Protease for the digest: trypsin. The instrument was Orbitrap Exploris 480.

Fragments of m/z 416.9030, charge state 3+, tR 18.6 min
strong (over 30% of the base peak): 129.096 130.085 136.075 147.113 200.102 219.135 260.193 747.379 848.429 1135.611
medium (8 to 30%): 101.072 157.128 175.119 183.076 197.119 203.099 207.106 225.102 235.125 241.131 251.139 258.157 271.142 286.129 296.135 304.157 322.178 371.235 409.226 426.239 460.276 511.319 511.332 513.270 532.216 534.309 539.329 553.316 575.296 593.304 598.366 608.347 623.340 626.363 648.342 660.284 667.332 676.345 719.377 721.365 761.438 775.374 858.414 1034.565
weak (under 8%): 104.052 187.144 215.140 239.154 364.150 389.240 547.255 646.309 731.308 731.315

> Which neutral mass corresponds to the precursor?
(m/z − 1.00728) × 3 = 1247.687 Da.

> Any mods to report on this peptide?
Negative.

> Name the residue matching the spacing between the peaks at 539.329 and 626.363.
The interval measures 87.034 and matches serine (S), residue mass 87.032.

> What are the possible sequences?
LTRPASYAEIK (confidence 0.99)

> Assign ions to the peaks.
130.085 [y1-NH3] | 136.075 [immonium Y] | 147.113 [y1] | 187.144 [a2] | 215.140 [b2] | 364.150 [internal YAE] | 389.240 [y3] | 460.276 [y4] | 511.332 [a5] | 539.329 [b5] | 598.366 [a6] | 608.347 [b6-H2O] | 623.340 [y5] | 626.363 [b6] | 1034.565 [y9] | 1135.611 [y10]

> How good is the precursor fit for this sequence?
The mass error is -0.2 ppm, as the calculated m/z is 416.9031.

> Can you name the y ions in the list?
y1, y3, y4, y5, y9 and y10.

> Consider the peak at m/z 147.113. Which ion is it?
Ion y1 is the peak at m/z 147.113: the last residue (K), charge 1+.